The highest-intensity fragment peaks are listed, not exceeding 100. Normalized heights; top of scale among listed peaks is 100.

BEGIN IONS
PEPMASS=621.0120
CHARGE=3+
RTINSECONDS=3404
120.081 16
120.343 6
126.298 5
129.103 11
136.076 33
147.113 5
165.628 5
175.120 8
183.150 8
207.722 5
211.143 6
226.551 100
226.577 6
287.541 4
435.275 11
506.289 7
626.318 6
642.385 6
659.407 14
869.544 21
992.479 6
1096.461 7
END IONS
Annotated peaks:
mz,ion
147.113,y1 +K
659.407,y6
869.544,y8 +PI
435.275,y8++
992.479,b8
129.103,y1-H2O
642.385,y6-NH3
120.081,imm. F
136.076,imm. Y
Suggested sequence: KHSEFISYPIQLAVTK
Posterior probability: 60%
Could also be: none
Neutral mass: 1860.014 Da

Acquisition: The biological material was derived from Fomitopsis pinicola. enzyme=trypsin. Source instrument: Orbitrap Exploris 480.